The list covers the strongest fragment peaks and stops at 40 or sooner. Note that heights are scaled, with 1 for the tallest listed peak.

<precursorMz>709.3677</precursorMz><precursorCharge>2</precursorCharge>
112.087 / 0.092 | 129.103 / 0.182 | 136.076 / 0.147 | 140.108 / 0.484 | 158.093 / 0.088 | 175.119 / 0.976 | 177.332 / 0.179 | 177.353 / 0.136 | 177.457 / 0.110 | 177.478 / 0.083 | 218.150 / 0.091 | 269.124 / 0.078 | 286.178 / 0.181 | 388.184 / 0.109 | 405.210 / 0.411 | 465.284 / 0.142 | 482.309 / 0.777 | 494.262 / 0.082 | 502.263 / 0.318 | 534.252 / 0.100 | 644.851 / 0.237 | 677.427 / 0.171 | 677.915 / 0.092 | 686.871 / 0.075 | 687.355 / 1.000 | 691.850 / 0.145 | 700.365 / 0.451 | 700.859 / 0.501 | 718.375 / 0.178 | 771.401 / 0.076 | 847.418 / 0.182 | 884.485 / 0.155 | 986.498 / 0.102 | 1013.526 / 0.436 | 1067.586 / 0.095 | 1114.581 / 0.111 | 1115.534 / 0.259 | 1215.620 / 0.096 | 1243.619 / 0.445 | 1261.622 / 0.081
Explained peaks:
y1	175.12
y3	405.21
y4	534.25
y6	718.38
y7	847.42
y8²⁺	502.26
b2	286.18
b5	700.37
b6	771.40
b7	884.49
b8	1013.53
b9	1114.58
b10	1243.62
y1-NH3	158.09
y3-NH3	388.18
y8-NH3	986.50
y9-NH3	1115.53
a10	1215.62
p-NH3²⁺	700.86
immonium R-NH3	112.09
Plausible peptides:
* TK(prop)EREALETER, 90%
Error: -0.0 ppm | Matched intensity: 55% | Bonds covered: 9 of 10 | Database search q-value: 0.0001 | Source protein: Tyrosine--tRNA ligase, mitochondrial (YARS2, Q9Y2Z4) | Protein's organism: Homo sapiens | Observed mass: 1416.721 Da | Residues the ladder does not order: T1-K2

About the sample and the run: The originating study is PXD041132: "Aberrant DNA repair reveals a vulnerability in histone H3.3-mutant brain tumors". Species of origin: Homo sapiens. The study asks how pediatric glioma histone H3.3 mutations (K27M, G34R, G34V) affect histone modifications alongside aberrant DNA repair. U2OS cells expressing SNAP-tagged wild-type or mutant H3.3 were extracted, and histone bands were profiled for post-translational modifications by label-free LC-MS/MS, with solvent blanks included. Sample conditions: strain: U2OS; material: cells (histone gel bands from total extract). Digested with trypsin. The spectra come from Q Exactive HF, and fragmentation was by HCD.